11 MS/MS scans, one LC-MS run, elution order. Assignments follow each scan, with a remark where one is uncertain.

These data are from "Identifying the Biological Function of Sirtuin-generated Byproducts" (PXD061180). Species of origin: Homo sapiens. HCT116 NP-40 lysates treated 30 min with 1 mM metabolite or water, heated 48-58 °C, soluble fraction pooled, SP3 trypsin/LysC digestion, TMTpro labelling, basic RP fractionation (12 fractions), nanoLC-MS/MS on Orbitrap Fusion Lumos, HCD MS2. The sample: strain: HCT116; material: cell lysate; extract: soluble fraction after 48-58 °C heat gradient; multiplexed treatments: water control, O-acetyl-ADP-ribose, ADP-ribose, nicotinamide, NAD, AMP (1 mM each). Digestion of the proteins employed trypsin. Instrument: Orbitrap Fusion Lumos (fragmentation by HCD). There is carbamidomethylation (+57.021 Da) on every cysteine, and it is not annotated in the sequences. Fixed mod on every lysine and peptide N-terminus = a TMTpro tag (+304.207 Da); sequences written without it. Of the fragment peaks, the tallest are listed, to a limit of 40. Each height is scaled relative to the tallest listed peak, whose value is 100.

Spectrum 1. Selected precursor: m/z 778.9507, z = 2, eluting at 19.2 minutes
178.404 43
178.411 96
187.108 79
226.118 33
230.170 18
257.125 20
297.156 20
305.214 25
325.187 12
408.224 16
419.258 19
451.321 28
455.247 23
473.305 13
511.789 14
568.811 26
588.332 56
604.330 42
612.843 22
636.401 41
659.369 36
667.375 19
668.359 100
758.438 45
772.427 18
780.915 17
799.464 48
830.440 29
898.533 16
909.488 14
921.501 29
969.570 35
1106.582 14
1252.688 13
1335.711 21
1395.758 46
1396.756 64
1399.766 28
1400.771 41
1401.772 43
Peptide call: PADAVYGQK, high
Organism: Homo sapiens | Residues whose order the peaks leave open: P1-A2, G7-Q8
Fragment ions:
tag ion 305.214
y(1) 451.321
b(2) 473.305
b(3) 588.332
y(3) 636.401
b(4) 659.369
b(5) 758.438
y(4) 799.464
y(5) 898.533
b(6) 921.501
y(6) 969.570
b(8) 1106.582

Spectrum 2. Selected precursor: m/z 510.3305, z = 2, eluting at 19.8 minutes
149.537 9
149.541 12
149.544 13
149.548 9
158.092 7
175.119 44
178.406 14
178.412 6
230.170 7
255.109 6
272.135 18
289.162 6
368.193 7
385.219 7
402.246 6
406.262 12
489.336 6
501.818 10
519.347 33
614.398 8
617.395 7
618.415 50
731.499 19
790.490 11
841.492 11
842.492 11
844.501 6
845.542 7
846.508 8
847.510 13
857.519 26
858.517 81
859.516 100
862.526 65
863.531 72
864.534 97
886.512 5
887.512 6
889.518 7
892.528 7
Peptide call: TLVLGGR, high
Residues whose order the peaks leave open: none
Fragment ions:
y(1)-NH3 158.092
y(1) 175.119
y(3)-NH3 272.135
y(3) 289.162
y(4)-NH3 385.219
y(4) 402.246
b(1) 406.262
precursor-NH3++ 501.818
b(2) 519.347
y(6) 614.398
b(3) 618.415
b(4) 731.499
b(6) 845.542

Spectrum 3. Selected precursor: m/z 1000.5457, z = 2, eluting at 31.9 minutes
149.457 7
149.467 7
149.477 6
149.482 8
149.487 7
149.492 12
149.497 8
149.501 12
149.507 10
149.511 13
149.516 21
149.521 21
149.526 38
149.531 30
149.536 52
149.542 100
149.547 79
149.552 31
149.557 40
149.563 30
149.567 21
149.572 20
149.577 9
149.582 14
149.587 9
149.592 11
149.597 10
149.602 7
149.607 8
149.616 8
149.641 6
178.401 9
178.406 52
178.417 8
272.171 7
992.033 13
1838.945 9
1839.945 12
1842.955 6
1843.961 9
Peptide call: NNNINAATAVALQEPR, low
Fragment ions:
y(2) 272.171
precursor-NH3++ 992.033

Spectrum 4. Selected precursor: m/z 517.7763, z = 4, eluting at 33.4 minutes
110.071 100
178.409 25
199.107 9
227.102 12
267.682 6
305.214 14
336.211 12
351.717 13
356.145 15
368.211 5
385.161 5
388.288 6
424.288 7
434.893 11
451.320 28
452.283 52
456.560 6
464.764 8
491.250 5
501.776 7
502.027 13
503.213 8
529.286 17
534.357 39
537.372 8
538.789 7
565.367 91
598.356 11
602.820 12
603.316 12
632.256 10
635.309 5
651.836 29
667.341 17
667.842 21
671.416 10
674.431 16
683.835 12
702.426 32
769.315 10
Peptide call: FLHPEEFEHM(ox)K, high
Organism: Homo sapiens | Residues whose order the peaks leave open: none
Fragment ions:
imm. H 110.071
internal PE-CO 199.107
internal PE 227.102
tag ion 305.214
y(3)-CH4SO++ 336.211
b(3)++ 351.717
internal PEE 356.145
y(3)++ 368.211
a(1) 424.288
y(1) 451.320
b(1) 452.283
b(5)++ 464.764
precursor-CH4SO++++ 501.776
precursor-CH4SO++++ 13C 502.027
internal PEEF 503.213
b(6)++ 529.286
y(2)-CH4SO 534.357
a(2) 537.372
b(2) 565.367
y(2) 598.356
b(7)++ 602.820
b(7)++ 13C 603.316
internal PEEFE 632.256
y(7)++ 635.309
y(8)-CH4SO++ 651.836
b(8)++ 667.341
b(8)++ 13C 667.842
y(3)-CH4SO 671.416
a(3) 674.431
y(8)++ 683.835
b(3) 702.426
internal PEEFEH 769.315

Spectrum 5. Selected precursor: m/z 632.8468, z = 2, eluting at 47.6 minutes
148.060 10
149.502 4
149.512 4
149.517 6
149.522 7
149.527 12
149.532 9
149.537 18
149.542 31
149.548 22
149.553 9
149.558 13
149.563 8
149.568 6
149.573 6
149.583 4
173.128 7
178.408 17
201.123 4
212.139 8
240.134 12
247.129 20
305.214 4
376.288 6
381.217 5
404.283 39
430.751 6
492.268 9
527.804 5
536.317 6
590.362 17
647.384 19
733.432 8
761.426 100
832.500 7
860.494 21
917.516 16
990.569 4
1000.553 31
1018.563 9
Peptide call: VWGNVGTVE, high
Organism: Homo sapiens | Residues whose order the peaks leave open: none
Fragment ions:
y(1) 148.060
internal TV-CO 173.128
internal TV 201.123
y(2) 247.129
tag ion 305.214
a(1) 376.288
b(1) 404.283
b(2) 590.362
b(3) 647.384
a(4) 733.432
b(4) 761.426
a(5) 832.500
b(5) 860.494
b(6) 917.516
a(7) 990.569
b(7)-H2O 1000.553
b(7) 1018.563

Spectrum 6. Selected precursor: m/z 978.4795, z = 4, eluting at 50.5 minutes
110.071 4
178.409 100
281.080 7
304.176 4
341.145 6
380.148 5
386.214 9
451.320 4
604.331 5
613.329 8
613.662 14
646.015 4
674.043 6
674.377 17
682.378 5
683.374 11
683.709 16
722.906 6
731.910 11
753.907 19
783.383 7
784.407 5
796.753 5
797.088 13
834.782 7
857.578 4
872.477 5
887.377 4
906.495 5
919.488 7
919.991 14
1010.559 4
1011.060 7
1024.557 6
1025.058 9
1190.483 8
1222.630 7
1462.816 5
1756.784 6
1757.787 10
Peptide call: none found

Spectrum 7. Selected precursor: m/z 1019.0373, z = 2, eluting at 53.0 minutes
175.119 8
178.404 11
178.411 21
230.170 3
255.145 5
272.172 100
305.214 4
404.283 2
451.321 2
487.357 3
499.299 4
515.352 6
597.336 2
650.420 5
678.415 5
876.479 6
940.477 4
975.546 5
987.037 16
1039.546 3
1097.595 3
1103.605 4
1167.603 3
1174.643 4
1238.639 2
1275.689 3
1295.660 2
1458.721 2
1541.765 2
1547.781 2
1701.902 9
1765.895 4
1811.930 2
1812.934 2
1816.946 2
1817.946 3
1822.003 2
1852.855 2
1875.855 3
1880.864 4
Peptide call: PLYM(ox)DVQATTPLDPR, high
Organism: Homo sapiens | Residues whose order the peaks leave open: P1-L2, M4-D5, P11-D13
Fragment ions:
y(1) 175.119
y(2)-NH3 255.145
y(2) 272.172
tag ion 305.214
a(2) 487.357
b(2) 515.352
y(5) 597.336
a(3) 650.420
b(3) 678.415
b(5)-CH4SO 876.479
b(5) 940.477
b(6)-CH4SO 975.546
precursor-CH4SO++ 987.037
b(6) 1039.546
y(10) 1097.595
b(7)-CH4SO 1103.605
b(7) 1167.603
b(8)-CH4SO 1174.643
b(8) 1238.639
b(9)-CH4SO 1275.689
y(12)-CH4SO 1295.660
y(13)-CH4SO 1458.721
b(13)-CH4SO 1701.902
b(13) 1765.895

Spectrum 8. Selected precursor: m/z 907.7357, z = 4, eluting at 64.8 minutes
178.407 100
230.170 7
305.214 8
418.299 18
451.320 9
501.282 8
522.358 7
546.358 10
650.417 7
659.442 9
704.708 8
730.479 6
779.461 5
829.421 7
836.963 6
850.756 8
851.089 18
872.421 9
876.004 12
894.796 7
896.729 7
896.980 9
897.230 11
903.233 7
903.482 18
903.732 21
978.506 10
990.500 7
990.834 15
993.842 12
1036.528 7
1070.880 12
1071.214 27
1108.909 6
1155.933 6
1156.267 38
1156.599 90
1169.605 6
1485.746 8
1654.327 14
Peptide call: IQIASESSGIPERPCVLTGTPESIEQAK and a sodium ion in place of a proton (+21.982 Da), position not fixed by the fragments, low
Fragment ions:
tag ion 305.214
b(1) 418.299
y(1) 451.320
y(2) 522.358
b(2) 546.358
y(3) 650.417
b(3) 659.442
y(16)+++ 704.708
b(4) 730.479
y(4) 779.461
b(13)++ 836.963
y(22)+++ 894.796
precursor-H2O++++ 903.233
precursor-NH3++++ 903.482
precursor-NH3++++ 13C 903.732
y(15)++ 978.506
y(25)+++ 990.500
y(25)+++ 13C 990.834
y(27)+++ 1070.880
y(27)+++ 13C 1071.214
y(18)++ 1169.605

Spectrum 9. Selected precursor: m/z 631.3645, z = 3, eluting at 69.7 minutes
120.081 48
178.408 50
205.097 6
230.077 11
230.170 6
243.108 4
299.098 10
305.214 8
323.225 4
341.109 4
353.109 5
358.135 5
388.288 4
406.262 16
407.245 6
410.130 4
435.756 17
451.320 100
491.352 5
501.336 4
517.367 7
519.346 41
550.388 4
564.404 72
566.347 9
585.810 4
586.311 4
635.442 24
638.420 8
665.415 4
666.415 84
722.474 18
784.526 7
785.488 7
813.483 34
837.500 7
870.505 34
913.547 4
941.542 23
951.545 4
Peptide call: TIFFGANDSALK, high
Organism: Homo sapiens | Residues whose order the peaks leave open: none
Fragment ions:
imm. F 120.081
internal FG 205.097
internal ND 230.077
internal GAN 243.108
tag ion 305.214
internal GAND 358.135
b(1) 406.262
y(1) 451.320
a(2) 491.352
b(2)-H2O 501.336
b(2) 519.346
y(2) 564.404
y(3) 635.442
a(3) 638.420
b(3) 666.415
y(4) 722.474
a(4) 785.488
b(4) 813.483
y(5) 837.500
b(5) 870.505
a(6) 913.547
b(6) 941.542
y(6) 951.545

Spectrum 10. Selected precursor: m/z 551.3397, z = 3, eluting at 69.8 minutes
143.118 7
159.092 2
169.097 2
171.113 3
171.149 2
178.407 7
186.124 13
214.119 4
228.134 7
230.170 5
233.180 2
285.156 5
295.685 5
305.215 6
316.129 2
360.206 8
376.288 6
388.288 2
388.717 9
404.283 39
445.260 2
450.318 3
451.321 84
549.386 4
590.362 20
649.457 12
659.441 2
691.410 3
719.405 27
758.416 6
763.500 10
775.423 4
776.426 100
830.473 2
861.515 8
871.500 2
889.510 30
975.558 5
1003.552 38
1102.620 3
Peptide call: VWEGLNVVK, high
Residues whose order the peaks leave open: none
Fragment ions:
internal GL-CO 143.118
imm. W 159.092
internal GL 171.113
internal NV-CO 186.124
internal NV 214.119
internal LN 228.134
internal GLN 285.156
tag ion 305.215
internal WE 316.129
a(1) 376.288
b(1) 404.283
y(1) 451.321
b(2) 590.362
y(3) 649.457
a(3) 691.410
b(3) 719.405
b(4)-H2O 758.416
y(4) 763.500
b(4) 776.426
a(5) 861.515
b(5)-H2O 871.500
b(5) 889.510
a(6) 975.558
b(6) 1003.552
b(7) 1102.620

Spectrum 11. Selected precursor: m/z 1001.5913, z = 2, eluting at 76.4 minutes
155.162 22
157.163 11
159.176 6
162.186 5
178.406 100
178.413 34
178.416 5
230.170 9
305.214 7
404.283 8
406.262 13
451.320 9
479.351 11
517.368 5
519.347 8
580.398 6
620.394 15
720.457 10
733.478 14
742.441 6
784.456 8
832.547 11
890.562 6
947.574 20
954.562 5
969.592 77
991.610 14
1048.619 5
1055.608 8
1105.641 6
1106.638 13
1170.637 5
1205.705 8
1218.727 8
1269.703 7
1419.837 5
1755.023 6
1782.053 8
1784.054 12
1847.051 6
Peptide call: VILCQLEVYQK selected as M+1, low
Fragment ions:
tag ion 305.214
b(1) 404.283
y(1) 451.320
b(2) 517.368
y(3) 742.441